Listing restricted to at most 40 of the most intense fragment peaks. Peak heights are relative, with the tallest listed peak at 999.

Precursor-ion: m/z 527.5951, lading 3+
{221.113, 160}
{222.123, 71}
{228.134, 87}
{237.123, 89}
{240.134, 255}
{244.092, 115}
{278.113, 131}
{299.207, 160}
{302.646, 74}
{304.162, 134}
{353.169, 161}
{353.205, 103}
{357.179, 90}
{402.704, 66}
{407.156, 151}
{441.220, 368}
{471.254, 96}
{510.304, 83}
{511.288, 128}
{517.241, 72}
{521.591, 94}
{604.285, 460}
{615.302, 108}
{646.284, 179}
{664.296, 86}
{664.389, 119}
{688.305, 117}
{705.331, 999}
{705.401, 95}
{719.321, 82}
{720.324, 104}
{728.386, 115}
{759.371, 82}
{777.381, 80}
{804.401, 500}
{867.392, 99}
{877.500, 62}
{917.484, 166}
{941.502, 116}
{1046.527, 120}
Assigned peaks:
y2 304.162
y3 441.220
y3++ 221.113
y4 604.285
y4++ 302.646
y5 705.331
y5++ 353.169
y6 804.401
y6++ 402.704
y7 917.484
y8 1046.527
b5 664.296
b6 777.381
y5-NH3 688.305
b2-H2O 240.134
b4-H2O 517.241
b5-H2O 646.284
b6-H2O 759.371
precursor-H2O+++ 521.591
internal NE 244.092
internal YN 278.113
internal NEL 357.179
internal YNE 407.156
Rank 1: EKYNELVTYHER
ID confidence: 99%
Also possible: none in contention
Calculated mass: 1579.7631 Da
Share of listed intensity explained: 73%
Cleavages seen: 7 of 11
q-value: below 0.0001
Source protein: magnesium chelatase (bchH-3, H2VFJ9)
Taxon: Chlorobaculum tepidum
Order not fixed by the main ion series: E1-N4, E11-R12
Probably co-isolated: IGGVLVM(ox)GHR (2+), giving b3 228.134, y5 615.302, y6 728.386, y9 941.502

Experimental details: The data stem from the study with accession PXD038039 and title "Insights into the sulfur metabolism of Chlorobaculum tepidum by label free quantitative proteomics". The analysed material came from Chlorobaculum tepidum TLS. Cleavage enzyme: trypsin. The method of fragmentation was HCD.